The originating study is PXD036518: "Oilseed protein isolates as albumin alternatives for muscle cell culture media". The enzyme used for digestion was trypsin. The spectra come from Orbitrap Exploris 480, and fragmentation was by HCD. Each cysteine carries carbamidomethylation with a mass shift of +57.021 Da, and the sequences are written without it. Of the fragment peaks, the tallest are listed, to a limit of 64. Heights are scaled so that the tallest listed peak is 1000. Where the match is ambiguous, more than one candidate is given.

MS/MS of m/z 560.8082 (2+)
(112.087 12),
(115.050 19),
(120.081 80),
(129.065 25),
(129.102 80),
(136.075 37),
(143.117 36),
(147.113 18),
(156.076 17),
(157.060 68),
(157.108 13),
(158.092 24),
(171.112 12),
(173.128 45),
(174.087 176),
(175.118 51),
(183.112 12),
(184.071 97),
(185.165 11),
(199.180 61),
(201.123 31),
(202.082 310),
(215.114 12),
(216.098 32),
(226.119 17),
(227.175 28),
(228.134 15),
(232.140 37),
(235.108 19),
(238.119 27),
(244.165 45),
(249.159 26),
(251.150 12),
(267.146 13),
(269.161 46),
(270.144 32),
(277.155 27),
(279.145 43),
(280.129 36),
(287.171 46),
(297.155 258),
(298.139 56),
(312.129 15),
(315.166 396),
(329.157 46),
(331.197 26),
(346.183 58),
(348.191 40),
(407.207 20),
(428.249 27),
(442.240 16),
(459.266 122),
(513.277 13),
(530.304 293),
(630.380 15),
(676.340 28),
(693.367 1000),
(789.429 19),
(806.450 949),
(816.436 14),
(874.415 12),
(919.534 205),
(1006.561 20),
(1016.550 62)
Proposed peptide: NSIIYALNGR
Confidence: high
Modified residues: none
Chemical formula: C49H81N15O15
Theoretical neutral mass: 1119.6037 Da
Precursor mass error: -1.6 ppm
Intensity explained: 85%
Backbone bonds with an ion: 9 of 9
Annotation: [(175.118, "y1"), (232.140, "y2"), (346.183, "y3"), (459.266, "y4"), (530.304, "y5"), (693.367, "y6"), (806.450, "y7"), (919.534, "y8"), (1006.561, "y9"), (202.082, "b2"), (315.166, "b3"), (428.249, "b4"), (157.108, "y1-H2O"), (158.092, "y1-NH3"), (215.114, "y2-NH3"), (329.157, "y3-NH3"), (442.240, "y4-NH3"), (513.277, "y5-NH3"), (676.340, "y6-NH3"), (789.429, "y7-NH3"), (184.071, "b2-H2O"), (297.155, "b3-H2O"), (298.139, "b3-NH3"), (174.087, "a2"), (287.171, "a3"), (173.128, "internal SI-CO"), (183.112, "internal SI-H2O"), (199.180, "internal II-CO"), (201.123, "internal SI"), (227.175, "internal II"), (228.134, "internal LN"), (235.108, "internal YA"), (249.159, "internal IY-CO"), (277.155, "internal IY"), (348.191, "internal IYA"), (112.087, "imm R-NH3"), (136.075, "imm Y")]